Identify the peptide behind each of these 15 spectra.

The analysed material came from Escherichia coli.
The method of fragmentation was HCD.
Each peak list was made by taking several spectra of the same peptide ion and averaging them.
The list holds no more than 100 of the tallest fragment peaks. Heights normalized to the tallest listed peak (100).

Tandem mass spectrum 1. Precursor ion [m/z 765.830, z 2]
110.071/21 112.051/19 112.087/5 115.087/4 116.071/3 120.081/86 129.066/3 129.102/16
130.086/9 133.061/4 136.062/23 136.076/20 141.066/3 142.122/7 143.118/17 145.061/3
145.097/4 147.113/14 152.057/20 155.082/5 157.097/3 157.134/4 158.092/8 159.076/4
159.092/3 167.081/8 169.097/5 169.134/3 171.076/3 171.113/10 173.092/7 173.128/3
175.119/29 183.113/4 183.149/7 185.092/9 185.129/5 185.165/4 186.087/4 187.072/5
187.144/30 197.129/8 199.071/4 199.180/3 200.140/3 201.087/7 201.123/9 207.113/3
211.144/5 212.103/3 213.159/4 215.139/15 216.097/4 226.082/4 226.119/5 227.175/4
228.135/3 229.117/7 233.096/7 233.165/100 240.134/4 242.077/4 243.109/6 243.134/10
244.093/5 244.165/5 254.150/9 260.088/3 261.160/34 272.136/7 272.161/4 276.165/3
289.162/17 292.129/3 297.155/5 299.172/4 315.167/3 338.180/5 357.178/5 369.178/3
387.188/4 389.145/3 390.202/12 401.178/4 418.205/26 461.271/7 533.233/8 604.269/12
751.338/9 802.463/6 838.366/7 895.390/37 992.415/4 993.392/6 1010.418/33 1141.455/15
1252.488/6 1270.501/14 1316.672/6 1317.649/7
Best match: FIEMN(deam)GSFADENR
Estimated confidence: 99%
Monoisotopic mass: 1529.6457 Da
Share of listed intensity explained: 54%
Residues whose order the peaks leave open: F1-I2
Peak annotations: 175.119: y1 +R | 289.162: y2 +N | 418.205: y3 +E | 533.233: y4 +D | 604.269: y5 +A | 751.338: y6 +F | 838.366: y7 +S | 895.390: y8 +G | 1010.418: y9 +N(deam) | 1141.455: y10 +M | 1270.501: y11 +E | 261.160: b2 +FI | 390.202: b3 +E | 158.092: y1-NH3 | 272.136: y2-NH3 | 401.178: y3-NH3 | 992.415: y9-H2O | 993.392: y9-NH3 | 1252.488: y11-H2O | 233.165: a2 | 145.061: internal GS | 159.076: internal AD-CO | 187.072: internal AD | 215.139: internal IE-CO | 216.097: internal EN-CO | 226.082: internal EN-H2O | 242.077: internal N(deam)GS-H2O | 243.134: internal IE | 244.093: internal EN | 260.088: internal N(deam)GS | 292.129: internal GSF | 112.087: imm. R-NH3 | 120.081: imm. F

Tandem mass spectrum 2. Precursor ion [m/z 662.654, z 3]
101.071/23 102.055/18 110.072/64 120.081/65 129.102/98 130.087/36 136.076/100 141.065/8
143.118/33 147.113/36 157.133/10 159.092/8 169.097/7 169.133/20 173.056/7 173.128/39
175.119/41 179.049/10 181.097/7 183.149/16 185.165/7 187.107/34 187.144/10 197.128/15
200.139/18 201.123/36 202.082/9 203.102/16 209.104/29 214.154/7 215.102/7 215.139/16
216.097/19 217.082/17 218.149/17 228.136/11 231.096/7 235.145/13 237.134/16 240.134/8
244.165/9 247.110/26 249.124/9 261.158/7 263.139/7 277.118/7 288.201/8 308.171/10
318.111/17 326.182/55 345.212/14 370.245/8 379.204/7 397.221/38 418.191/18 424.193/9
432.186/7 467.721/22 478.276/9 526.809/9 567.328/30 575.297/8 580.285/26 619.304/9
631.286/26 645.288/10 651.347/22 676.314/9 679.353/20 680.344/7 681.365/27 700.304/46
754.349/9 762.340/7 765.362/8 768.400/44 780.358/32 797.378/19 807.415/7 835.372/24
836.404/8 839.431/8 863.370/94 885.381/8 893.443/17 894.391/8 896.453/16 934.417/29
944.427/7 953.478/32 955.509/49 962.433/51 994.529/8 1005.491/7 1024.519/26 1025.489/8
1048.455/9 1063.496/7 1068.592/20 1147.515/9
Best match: GGTAHFEYVAGGASNGLAHVA
Estimated confidence: 99%
Monoisotopic mass: 1984.9391 Da
Share of listed intensity explained: 40%
Residues whose order the peaks leave open: G1-T3, A4-H5, F6-E7, G16-L17, H19-A21
Peak annotations: 326.182: y3 +HVA | 397.221: y4 +A | 567.328: y6 +GL | 681.365: y7 +N | 768.400: y8 +S | 839.431: y9 +A | 896.453: y10 +G | 953.478: y11 +G | 1024.519: y12 +A | 216.097: b3 +GGT | 424.193: b5 +AH | 700.304: b7 +FE | 863.370: b8 +Y | 432.186: b8²⁺ | 962.433: b9 +V | 1147.515: b12 +AGG | 308.171: y3-H2O | 379.204: y4-H2O | 944.427: b9-H2O | 835.372: a8 | 228.136: internal VAG | 102.055: imm. E | 110.072: imm. H | 120.081: imm. F | 136.076: imm. Y

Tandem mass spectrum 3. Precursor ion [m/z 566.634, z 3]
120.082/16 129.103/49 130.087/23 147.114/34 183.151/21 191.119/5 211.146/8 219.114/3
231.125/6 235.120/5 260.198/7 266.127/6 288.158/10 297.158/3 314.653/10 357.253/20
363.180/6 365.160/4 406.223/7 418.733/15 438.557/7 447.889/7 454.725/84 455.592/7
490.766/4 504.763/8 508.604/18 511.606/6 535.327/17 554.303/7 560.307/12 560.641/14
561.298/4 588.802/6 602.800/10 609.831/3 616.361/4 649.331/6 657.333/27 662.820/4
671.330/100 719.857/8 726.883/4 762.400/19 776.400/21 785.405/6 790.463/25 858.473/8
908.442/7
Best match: FADFRRDPQAHPLK
Estimated confidence: 90%
Monoisotopic mass: 1696.8798 Da
Share of listed intensity explained: 65%
Residues whose order the peaks leave open: F1-A2, F4-D7, P8-A10
Peak annotations: 147.114: y1 +K | 260.198: y2 +L | 357.253: y3 +P | 790.463: y7 | 455.592: y11³⁺ | 219.114: b2 +FA | 908.442: b7 | 454.725: b7²⁺ | 602.800: b10²⁺ +PQA | 671.330: b11²⁺ +H | 719.857: b12²⁺ +P | 776.400: b13²⁺ +L | 129.103: y1-H2O | 130.087: y1-NH3 | 662.820: b11-NH3²⁺ | 191.119: a2 | 183.151: internal PL-CO | 211.146: internal PL | 235.120: internal HP | 297.158: internal PQA | 120.082: imm. F

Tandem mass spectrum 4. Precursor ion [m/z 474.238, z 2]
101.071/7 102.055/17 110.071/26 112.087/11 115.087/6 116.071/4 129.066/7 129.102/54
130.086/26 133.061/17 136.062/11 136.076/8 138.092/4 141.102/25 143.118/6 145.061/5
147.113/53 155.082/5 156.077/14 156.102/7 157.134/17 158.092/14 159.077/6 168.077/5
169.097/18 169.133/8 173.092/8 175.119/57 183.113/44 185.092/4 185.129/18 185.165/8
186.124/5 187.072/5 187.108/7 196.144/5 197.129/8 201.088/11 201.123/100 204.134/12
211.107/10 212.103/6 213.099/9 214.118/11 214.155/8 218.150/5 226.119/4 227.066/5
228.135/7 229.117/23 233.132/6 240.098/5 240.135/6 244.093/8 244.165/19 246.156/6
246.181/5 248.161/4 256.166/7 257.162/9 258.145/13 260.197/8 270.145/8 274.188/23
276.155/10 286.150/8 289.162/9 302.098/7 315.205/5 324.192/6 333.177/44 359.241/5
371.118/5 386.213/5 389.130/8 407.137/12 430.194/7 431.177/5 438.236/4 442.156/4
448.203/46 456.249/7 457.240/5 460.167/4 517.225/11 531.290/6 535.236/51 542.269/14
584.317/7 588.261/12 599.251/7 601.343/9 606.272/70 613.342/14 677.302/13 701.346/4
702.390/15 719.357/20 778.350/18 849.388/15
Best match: EVIASN(deam)GEK
Estimated confidence: 99%
Monoisotopic mass: 946.4607 Da
Share of listed intensity explained: 43%
Residues whose order the peaks leave open: E1-V2
Peak annotations: 147.113: y1 +K | 276.155: y2 +E | 333.177: y3 +G | 448.203: y4 +N(deam) | 535.236: y5 +S | 606.272: y6 +A | 719.357: y7 +I | 229.117: b2 +EV | 129.102: y1-H2O | 130.086: y1-NH3 | 258.145: y2-H2O | 430.194: y4-H2O | 431.177: y4-NH3 | 517.225: y5-H2O | 588.261: y6-H2O | 701.346: y7-H2O | 211.107: b2-H2O | 324.192: b3-H2O | 102.055: a1 | 201.123: a2 | 302.098: internal N(deam)GE | 389.130: internal SN(deam)GE

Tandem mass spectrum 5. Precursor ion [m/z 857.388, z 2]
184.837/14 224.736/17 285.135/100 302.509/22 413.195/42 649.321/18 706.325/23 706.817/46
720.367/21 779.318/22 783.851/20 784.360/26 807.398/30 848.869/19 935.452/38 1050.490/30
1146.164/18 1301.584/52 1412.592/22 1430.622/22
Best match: FHQGGHDQSAGGGTTTR
Estimated confidence: 99%
Monoisotopic mass: 1712.7615 Da
Share of listed intensity explained: 85%
Residues whose order the peaks leave open: G4-H6, G11-R17
Peak annotations: 649.321: y7 | 720.367: y8 +A | 807.398: y9 +S | 935.452: y10 +Q | 1050.490: y11 +D | 1301.584: y14 +GGH | 783.851: y16²⁺ +HQ | 285.135: b2 +FH | 413.195: b3 +Q | 779.318: b7 | 1412.592: y15-NH3 | 706.325: y15-H2O²⁺ | 706.817: y15-NH3²⁺ | 848.869: parent-NH3²⁺ | 784.360: y16²⁺ iso1

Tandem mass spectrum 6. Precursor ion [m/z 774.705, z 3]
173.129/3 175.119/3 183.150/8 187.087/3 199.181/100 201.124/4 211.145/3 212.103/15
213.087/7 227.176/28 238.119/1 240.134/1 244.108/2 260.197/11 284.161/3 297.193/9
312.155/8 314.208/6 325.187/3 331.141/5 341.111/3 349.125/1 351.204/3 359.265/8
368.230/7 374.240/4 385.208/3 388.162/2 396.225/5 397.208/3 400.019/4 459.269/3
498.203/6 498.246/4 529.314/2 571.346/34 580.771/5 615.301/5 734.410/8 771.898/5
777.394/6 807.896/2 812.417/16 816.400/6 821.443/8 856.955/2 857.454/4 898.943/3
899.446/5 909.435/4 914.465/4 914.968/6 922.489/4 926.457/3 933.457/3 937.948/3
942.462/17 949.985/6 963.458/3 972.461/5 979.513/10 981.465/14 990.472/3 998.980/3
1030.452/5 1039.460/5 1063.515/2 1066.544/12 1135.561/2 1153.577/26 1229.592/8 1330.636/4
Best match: GGPLADGIVITPSH(ph)N(deam)PPEDGGIK
Estimated confidence: 90%
Monoisotopic mass: 2321.0941 Da
Share of listed intensity explained: 14%
Residues whose order the peaks leave open: G1-P3, D6-N15, P16-D19, I22-K23
Peak annotations: 260.197: y2 +IK | 374.240: y4 +GG | 812.417: y8 | 212.103: b3 +GGP | 325.187: b4 +L | 396.225: b5 +A | 909.435: y9-H2O | 297.193: a4 | 368.230: a5

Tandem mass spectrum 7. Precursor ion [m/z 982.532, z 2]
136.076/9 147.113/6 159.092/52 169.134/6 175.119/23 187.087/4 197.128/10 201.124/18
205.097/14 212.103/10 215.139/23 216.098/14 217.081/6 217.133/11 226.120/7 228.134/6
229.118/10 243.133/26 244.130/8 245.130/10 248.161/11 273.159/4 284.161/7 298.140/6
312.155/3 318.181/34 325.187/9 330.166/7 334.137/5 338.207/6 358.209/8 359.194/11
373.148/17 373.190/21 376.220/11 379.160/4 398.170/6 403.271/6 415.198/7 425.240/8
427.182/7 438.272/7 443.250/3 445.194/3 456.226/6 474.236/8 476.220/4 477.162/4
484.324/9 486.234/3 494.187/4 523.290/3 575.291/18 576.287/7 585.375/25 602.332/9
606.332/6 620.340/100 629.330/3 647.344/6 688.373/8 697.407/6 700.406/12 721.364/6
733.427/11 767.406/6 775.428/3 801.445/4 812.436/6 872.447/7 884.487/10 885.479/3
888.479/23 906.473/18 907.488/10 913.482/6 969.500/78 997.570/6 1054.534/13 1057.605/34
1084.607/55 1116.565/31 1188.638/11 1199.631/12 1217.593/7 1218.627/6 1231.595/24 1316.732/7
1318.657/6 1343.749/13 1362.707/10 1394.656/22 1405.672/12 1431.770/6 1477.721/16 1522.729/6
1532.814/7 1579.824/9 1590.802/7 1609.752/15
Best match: FGLLTDKMPN(deam)LLPFQTK
Estimated confidence: 99%
Monoisotopic mass: 1963.0489 Da
Share of listed intensity explained: 27%
Residues whose order the peaks leave open: F1-G2, T5-D6, P9-L11
Peak annotations: 147.113: y1 +K | 248.161: y2 +T | 376.220: y3 +Q | 523.290: y4 +F | 620.340: y5 +P | 733.427: y6 +L | 767.406: y13²⁺ | 205.097: b2 +FG | 318.181: b3 +L | 647.344: b6 +LTD | 775.428: b7 +K | 906.473: b8 +M | 358.209: y3-H2O | 359.194: y3-NH3 | 602.332: y5-H2O | 187.087: b2-H2O | 629.330: b6-H2O | 888.479: b8-H2O | 312.155: internal LTD-H2O | 330.166: internal LTD | 373.190: internal PFQ | 443.250: internal LLTD | 474.236: internal PFQT | 476.220: internal TDKM | 907.488: b8 iso1

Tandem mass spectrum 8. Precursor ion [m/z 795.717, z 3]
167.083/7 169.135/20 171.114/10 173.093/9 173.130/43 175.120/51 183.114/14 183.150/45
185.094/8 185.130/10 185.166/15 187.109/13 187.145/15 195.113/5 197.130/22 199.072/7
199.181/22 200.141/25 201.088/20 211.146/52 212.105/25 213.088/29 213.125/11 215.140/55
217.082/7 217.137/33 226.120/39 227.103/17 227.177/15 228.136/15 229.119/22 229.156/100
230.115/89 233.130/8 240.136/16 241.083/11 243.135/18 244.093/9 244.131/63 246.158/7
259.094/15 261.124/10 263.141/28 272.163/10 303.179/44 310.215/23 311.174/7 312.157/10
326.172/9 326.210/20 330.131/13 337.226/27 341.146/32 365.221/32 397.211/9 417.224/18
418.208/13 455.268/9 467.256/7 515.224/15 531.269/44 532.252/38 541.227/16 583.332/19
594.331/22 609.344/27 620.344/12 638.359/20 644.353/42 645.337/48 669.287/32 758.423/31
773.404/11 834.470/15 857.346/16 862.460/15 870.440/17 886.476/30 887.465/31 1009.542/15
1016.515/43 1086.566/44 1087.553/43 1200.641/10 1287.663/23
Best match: GAPQDAEQMGISLAEELLNN(deam)GAR
Estimated confidence: 90%
Other contenders: GAPQDAEQMGISLAEELLN(deam)NGAR (confidence 5%)
Localization is not certain.
Monoisotopic mass: 2384.1278 Da
Share of listed intensity explained: 28%
Residues whose order the peaks leave open: G1-P3, Q4-E7, Q8-I11
Peak annotations for the first candidate: 175.120: y1 +R | 246.158: y2 +A | 303.179: y3 +G | 418.208: y4 +N(deam) | 532.252: y5 +N | 645.337: y6 +L | 758.423: y7 +L | 887.465: y8 +E | 1016.515: y9 +E | 1087.553: y10 +A | 1200.641: y11 +L | 1287.663: y12 +S | 226.120: b3 +GAP | 669.287: b7 | 515.224: y5-NH3 | 870.440: y8-NH3 | 244.093: internal N(deam)GA | 272.163: internal SLA | 330.131: internal AEE | 341.146: internal PQD | 541.227: internal PQDAE

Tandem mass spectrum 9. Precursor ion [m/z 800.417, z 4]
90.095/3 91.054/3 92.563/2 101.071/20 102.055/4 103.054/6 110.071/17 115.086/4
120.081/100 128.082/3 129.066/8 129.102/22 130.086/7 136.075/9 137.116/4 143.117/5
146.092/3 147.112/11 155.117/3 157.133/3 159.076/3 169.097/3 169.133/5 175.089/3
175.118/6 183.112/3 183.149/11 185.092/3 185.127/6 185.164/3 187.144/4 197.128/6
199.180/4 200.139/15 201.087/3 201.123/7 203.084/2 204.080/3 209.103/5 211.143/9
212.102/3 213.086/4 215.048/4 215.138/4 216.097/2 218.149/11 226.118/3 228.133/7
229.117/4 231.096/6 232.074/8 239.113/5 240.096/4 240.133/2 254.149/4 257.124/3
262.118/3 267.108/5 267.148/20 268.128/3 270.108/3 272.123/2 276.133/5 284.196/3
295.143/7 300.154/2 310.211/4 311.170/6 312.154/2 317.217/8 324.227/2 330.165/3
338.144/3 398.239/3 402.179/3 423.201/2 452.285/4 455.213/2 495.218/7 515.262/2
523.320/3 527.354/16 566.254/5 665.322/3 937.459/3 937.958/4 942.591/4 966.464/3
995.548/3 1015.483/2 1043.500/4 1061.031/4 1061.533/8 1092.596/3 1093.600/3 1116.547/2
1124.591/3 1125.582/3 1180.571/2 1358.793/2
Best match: FFQQPALRDVTIEEFN(deam)AVAHELDPIVAK
Estimated confidence: 90%
Monoisotopic mass: 3197.6397 Da
Share of listed intensity explained: 49%
Residues whose order the peaks leave open: Q4-V18, A19-D23, P24-I25
Peak annotations: 147.112: y1 +K | 218.149: y2 +A | 317.217: y3 +V | 527.354: y5 +PI | 1092.596: y10 | 295.143: b2 +FF | 423.201: b3 +Q | 129.102: y1-H2O | 130.086: y1-NH3 | 200.139: y2-H2O | 201.123: y2-NH3 | 267.148: a2 | 284.196: internal IVA | 310.211: internal PIV | 338.144: internal AHE | 455.213: internal ELDP | 495.218: internal HELD | 101.071: imm. Q | 102.055: imm. E | 110.071: imm. H | 120.081: imm. F | 1093.600: y10 iso1

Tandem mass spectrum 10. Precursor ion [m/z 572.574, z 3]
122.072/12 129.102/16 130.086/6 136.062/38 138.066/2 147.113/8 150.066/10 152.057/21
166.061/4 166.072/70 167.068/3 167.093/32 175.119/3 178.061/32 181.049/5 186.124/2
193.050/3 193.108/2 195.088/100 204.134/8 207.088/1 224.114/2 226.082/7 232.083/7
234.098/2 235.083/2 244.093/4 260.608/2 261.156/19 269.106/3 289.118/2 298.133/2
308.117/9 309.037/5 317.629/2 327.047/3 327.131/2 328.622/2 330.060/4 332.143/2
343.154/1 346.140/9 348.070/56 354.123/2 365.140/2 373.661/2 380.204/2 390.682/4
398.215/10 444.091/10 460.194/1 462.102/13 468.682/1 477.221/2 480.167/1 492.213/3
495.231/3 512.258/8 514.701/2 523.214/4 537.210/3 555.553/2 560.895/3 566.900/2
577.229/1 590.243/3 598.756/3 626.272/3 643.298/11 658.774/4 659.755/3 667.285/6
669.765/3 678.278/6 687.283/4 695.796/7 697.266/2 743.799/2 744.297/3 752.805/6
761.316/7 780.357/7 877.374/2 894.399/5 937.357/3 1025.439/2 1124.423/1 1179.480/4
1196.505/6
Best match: GHMGHGNMNHMNHGGK
Estimated confidence: 99%
Monoisotopic mass: 1714.6987 Da
Share of listed intensity explained: 48%
Residues whose order the peaks leave open: G1-H2
Peak annotations: 147.113: y1 +K | 204.134: y2 +G | 261.156: y3 +G | 398.215: y4 +H | 512.258: y5 +N | 643.298: y6 +M | 780.357: y7 +H | 390.682: y7²⁺ | 894.399: y8 +N | 1025.439: y9 +M | 1196.505: y11 +GN | 598.756: y11²⁺ | 667.285: y12²⁺ +H | 695.796: y13²⁺ +G | 761.316: y14²⁺ +M | 195.088: b2 +GH | 260.608: b5²⁺ +MGH | 577.229: b6 +G | 289.118: b6²⁺ | 346.140: b7²⁺ +N | 468.682: b9²⁺ +MN | 537.210: b10²⁺ +H | 659.755: b12²⁺ +MN | 129.102: y1-H2O | 130.086: y1-NH3 | 186.124: y2-H2O | 380.204: y4-H2O | 495.231: y5-NH3 | 626.272: y6-NH3 | 877.374: y8-NH3 | 1179.480: y11-NH3 | 590.243: y11-NH3²⁺ | 658.774: y12-NH3²⁺ | 687.283: y13-NH3²⁺ | 752.805: y14-NH3²⁺ | 308.117: b3-H2O | 365.140: b4-H2O | 167.093: a2 | 298.133: a3 | 566.900: parent-NH3³⁺ | 269.106: internal HM

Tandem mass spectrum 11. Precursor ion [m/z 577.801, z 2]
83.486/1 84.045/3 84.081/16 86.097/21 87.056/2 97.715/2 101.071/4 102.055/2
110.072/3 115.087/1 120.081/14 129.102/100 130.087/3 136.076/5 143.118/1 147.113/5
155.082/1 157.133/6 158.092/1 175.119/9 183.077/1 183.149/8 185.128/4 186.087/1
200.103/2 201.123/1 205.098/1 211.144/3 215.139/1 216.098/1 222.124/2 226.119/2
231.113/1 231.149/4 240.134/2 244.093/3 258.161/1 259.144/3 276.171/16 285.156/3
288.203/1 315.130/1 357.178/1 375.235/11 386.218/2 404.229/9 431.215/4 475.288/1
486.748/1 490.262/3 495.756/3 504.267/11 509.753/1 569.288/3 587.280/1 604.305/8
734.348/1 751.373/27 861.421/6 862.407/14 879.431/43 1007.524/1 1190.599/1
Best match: FKQFNDSLR
Estimated confidence: 99%
Monoisotopic mass: 1153.5880 Da
Share of listed intensity explained: 57%
Residues whose order the peaks leave open: none
Peak annotations: 175.119: y1 +R | 288.203: y2 +L | 375.235: y3 +S | 490.262: y4 +D | 604.305: y5 +N | 751.373: y6 +F | 879.431: y7 +Q | 1007.524: y8 +K | 504.267: y8²⁺ | 276.171: b2 +FK | 404.229: b3 +Q | 158.092: y1-NH3 | 587.280: y5-NH3 | 734.348: y6-NH3 | 861.421: y7-H2O | 862.407: y7-NH3 | 431.215: y7-H2O²⁺ | 495.756: y8-NH3²⁺ | 258.161: b2-H2O | 259.144: b2-NH3 | 386.218: b3-H2O | 569.288: parent-NH3²⁺ | 201.123: internal SL | 84.045: imm. Q-NH3 | 84.081: imm. K-NH3 | 86.097: imm. L/I | 87.056: imm. N | 101.071: imm. Q | 120.081: imm. F

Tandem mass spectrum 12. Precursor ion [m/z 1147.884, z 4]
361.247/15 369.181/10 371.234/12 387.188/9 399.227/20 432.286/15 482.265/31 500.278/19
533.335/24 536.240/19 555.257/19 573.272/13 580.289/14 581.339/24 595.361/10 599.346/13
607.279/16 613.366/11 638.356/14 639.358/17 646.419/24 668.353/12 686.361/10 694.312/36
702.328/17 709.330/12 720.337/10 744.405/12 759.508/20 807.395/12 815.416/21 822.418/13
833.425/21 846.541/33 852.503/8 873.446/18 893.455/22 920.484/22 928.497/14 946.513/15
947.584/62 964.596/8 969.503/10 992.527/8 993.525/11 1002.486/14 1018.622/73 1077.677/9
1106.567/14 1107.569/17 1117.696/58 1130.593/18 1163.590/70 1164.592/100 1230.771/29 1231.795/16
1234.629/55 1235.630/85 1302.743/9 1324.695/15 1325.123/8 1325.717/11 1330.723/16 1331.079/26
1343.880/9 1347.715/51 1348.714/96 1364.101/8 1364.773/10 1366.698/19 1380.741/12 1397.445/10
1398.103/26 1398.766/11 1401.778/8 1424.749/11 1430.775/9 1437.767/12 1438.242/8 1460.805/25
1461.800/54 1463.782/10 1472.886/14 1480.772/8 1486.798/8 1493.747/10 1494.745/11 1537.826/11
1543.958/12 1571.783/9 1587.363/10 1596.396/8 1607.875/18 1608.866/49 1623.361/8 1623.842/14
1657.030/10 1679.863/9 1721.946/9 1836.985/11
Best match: GELVTVSETLQQILENHDYPQPVKNVLAELLVATSLLTATLK
Estimated confidence: 98%
Monoisotopic mass: 4587.5051 Da
Share of listed intensity explained: 34%
Residues whose order the peaks leave open: G1-V4, S7-E8, T9-I13, L14-H17, D18-V26, T40-K42
Peak annotations: 361.247: y3 +TLK | 432.286: y4 +A | 533.335: y5 +T | 646.419: y6 +L | 759.508: y7 +L | 846.541: y8 +S | 947.584: y9 +T | 1018.622: y10 +A | 1117.696: y11 +V | 1230.771: y12 +L | 1343.880: y13 +L | 1472.886: y14 +E | 1543.958: y15 +A | 1657.030: y16 +L | 1330.723: y36³⁺ | 1397.445: y38³⁺ +TV | 399.227: b4 | 500.278: b5 +T | 599.346: b6 +V | 815.416: b8 +SE | 1398.766: b13 | 946.513: b17²⁺ | 1623.361: b29²⁺ | 1679.863: b30²⁺ +L | 1587.363: y29-NH3²⁺ | 482.265: b5-H2O | 581.339: b6-H2O | 668.353: b7-H2O | 1380.741: b13-H2O | 1623.842: b15-NH3 | 371.234: a4 | 1231.795: y12 iso1 | 1331.079: y36³⁺ iso1

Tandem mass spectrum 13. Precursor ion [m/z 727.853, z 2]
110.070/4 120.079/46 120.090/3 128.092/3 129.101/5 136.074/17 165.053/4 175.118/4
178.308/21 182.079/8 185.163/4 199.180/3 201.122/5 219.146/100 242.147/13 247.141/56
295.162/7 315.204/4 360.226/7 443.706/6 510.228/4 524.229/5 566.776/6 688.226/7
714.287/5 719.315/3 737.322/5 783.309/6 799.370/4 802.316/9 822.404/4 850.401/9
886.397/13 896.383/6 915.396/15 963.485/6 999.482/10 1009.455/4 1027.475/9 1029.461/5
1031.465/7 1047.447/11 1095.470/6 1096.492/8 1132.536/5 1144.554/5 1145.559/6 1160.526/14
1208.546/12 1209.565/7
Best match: FVLSN(deam)GHGSM(ox)LIY
Estimated confidence: 90%
Monoisotopic mass: 1453.6912 Da
Share of listed intensity explained: 61%
Residues whose order the peaks leave open: F1-V2, S4-M10
Peak annotations: 182.079: y1 +Y | 295.162: y2 +I | 1095.470: y10 | 1208.546: y11 +L | 247.141: b2 +FV | 360.226: b3 +L | 1047.447: b10 | 524.229: b10²⁺ | 1160.526: b11 +L | 1031.465: y10-CH4SO | 1144.554: y11-CH4SO | 219.146: a2 | 1132.536: a11 | 201.122: internal LS | 110.070: imm. H | 120.079: imm. F | 136.074: imm. Y | 1145.559: y11-CH4SO iso1 | 1209.565: y11 iso1

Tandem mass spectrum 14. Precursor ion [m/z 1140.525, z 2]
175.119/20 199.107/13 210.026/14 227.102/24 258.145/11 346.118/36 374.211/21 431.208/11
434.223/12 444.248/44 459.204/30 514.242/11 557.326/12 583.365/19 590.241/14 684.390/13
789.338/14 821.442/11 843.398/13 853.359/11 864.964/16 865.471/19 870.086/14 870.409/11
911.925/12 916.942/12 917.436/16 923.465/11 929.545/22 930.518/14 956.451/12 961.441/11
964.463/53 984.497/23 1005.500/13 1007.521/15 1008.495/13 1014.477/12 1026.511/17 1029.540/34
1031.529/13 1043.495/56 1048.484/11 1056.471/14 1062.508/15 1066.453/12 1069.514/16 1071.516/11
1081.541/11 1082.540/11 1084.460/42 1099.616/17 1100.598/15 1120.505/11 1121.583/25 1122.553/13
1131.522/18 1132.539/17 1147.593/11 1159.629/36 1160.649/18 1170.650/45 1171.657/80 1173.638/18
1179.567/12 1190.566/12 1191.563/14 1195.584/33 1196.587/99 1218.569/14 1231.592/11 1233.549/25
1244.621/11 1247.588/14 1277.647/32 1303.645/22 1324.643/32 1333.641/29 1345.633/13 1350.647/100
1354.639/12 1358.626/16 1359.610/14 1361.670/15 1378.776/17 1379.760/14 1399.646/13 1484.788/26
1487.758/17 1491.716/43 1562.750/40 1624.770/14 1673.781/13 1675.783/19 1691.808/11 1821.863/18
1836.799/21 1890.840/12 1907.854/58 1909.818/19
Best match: GC(cam)QLMQAGTHPDYYTLAPEK
Estimated confidence: 99%
Monoisotopic mass: 2279.0351 Da
Share of listed intensity explained: 31%
Residues whose order the peaks leave open: G1-Q3, G8-T9, P11-D12, Y14-T15, P18-K20
Peak annotations: 444.248: y4 | 557.326: y5 +L | 821.442: y7 +YT | 984.497: y8 +Y | 1196.587: y10 +PD | 1333.641: y11 +H | 1491.716: y13 +GT | 1562.750: y14 +A | 1821.863: y16 +MQ | 346.118: b3 +GC(cam)Q | 459.204: b4 +L | 590.241: b5 +M | 789.338: b7 +QA | 1084.460: b10 +GTH | 1836.799: b16 | 1907.854: b17 +A | 258.145: y2-H2O | 1081.541: y9-H2O | 1179.567: y10-NH3 | 1673.781: y15-NH3 | 1066.453: b10-H2O | 853.359: b15-H2O²⁺ | 1890.840: b17-NH3 | 431.208: a4 | 1056.471: a10 | 1131.522: parent-H2O²⁺ | 1082.540: y9-H2O iso1

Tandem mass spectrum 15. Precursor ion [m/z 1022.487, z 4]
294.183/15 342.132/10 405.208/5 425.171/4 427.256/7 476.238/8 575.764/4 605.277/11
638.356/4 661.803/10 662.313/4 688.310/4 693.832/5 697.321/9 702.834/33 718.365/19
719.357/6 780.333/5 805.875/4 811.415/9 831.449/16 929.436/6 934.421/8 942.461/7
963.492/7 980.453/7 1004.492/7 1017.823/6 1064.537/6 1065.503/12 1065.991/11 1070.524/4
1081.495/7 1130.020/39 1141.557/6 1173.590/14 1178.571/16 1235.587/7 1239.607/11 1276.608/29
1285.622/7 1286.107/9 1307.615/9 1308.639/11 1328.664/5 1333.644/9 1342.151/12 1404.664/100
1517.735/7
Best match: FMEKEDSLTSATAAQMMTREPLTLPEDTMIIEAEEK
Estimated confidence: 90%
Monoisotopic mass: 4085.9193 Da
Share of listed intensity explained: 81%
Residues whose order the peaks leave open: F1-E5, S7-L8, S10-Q15, M17-R19, P21-T23, D27-M29, E34-K36
Peak annotations: 405.208: y3 +EEK | 476.238: y4 +A | 605.277: y5 +E | 718.365: y6 +I | 831.449: y7 +I | 1178.571: y10 +DTM | 1307.615: y11 +E | 1404.664: y12 +P | 702.834: y12²⁺ | 1517.735: y13 +L | 1173.590: y20²⁺ | 1141.557: y31³⁺ | 780.333: b6 | 980.453: b8 +SL | 1081.495: b9 +T | 805.875: b15²⁺ | 1065.503: b19²⁺ | 1130.020: b20²⁺ +E | 1285.622: b23²⁺ +PLT | 1342.151: b24²⁺ +L | 693.832: y12-H2O²⁺ | 425.171: b7-H2O²⁺ | 575.764: b10-H2O²⁺ | 661.803: b12-H2O²⁺ | 697.321: b13-H2O²⁺ | 1276.608: b23-H2O²⁺ | 1333.644: b24-NH3²⁺ | 342.132: internal PED | 427.256: internal IIEA | 662.313: b12-H2O²⁺ iso1 | 719.357: y6 iso1 | 1065.991: b19²⁺ iso1 | 1286.107: b23²⁺ iso1 | 1308.639: y11 iso1